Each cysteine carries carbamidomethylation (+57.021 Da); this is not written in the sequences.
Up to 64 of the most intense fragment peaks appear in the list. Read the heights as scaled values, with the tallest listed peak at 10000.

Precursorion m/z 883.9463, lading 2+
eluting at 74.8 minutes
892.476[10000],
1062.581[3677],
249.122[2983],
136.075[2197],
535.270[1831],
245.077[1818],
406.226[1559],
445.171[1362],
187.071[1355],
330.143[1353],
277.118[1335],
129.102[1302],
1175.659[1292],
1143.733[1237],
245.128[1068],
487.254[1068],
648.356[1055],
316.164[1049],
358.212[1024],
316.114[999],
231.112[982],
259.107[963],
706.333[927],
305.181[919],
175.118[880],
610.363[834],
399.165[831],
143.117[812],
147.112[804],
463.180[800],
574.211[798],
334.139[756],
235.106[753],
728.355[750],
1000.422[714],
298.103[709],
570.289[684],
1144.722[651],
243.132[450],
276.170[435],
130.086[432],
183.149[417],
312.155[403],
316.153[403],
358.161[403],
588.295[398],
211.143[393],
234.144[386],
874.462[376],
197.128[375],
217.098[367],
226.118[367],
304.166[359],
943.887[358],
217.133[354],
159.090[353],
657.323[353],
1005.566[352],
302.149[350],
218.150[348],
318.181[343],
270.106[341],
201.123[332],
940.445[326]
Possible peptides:
1) EFADELGIPFIETSAK [very high, 99%]
Elemental formula: C81H123N17O27
Theoretical neutral mass: 1765.8774 Da
Backbone bonds with an ion: 12 of 15
Residues the ladder does not order: E1-F2, A3-D4, P9-F10
Matched peaks: 129.102: y1-H2O; 130.086: y1-NH3; 147.112: y1; 183.149: internal IP-CO; 187.071: internal AD; 201.123: y2-NH3; 211.143: internal IP; 217.133: internal PF-CO; 218.150: y2; 243.132: internal EL; 245.077: internal DE; 245.128: internal PF; 249.122: a2; 259.107: b2-H2O; 277.118: b2; 298.103: internal ADE-H2O; 305.181: y3; 316.114: internal ADE; 330.143: b3-H2O; 334.139: internal FAD; 358.161: internal DEL; 358.212: internal IPF; 406.226: y4; 445.171: b4-H2O; 463.180: b4; 487.254: internal PFIE; 535.270: y5; 574.211: b5-H2O; 648.356: y6; 874.462: y8-H2O; 892.476: y8; 1005.566: y9; 1062.581: y10; 1175.659: y11

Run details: The biological material was derived from Phaeodactylum tricornutum. Conditions of this sample: material: cells. The peptides come from proteins digested with trypsin. MS used: Q Exactive Plus.